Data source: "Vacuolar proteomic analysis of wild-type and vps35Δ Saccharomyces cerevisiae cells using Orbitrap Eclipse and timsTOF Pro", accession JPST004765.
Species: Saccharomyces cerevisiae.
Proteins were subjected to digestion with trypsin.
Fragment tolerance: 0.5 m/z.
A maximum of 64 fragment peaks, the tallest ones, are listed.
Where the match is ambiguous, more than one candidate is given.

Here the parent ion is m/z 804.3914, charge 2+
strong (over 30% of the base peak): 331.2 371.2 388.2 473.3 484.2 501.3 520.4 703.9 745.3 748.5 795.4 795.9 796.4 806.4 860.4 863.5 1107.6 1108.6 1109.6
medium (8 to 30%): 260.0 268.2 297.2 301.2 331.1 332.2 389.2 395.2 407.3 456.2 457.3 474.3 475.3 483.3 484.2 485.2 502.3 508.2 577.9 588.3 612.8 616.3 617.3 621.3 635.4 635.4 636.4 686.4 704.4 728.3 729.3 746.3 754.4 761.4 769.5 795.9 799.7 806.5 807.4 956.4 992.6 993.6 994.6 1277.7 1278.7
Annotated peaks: 407.3 y3, 520.4 y4, 635.4 y5, 748.5 y6, 863.5 y7, 992.6 y8, 1107.6 y9, 1277.7 y11, 703.9 y12++, 331.2 b3, 388.2 b4, 501.3 b5, 616.3 b6, 745.3 b7, 860.4 b8, 371.2 b4-NH3, 483.3 b5-H2O, 484.2 b5-NH3, 728.3 b7-NH3, 956.4 b9-NH3, 473.3 a5, 588.3 a6, 795.4 p-H2O++, 389.2 b4 M+1, 502.3 b5 M+1, 729.3 b7-NH3 M+1, 746.3 b7 M+1, 993.6 y8 M+1, 1108.6 y9 M+1
Peptide call: SNEGIDEDIDLFLK (very high, 99%)
Modifications: none
Elemental formula: C70H110N16O27
Theoretical neutral mass: 1606.7726 Da
Precursor error: -2.7 ppm
Bond coverage: 10 of 13
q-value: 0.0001
From protein: Vacuolar ATPase assembly integral membrane protein VPH2 (VPH2, P32341)
Species: Saccharomyces cerevisiae
Neutral mass: 1606.768 Da
Order taken from the database: S1-N2, F12-K14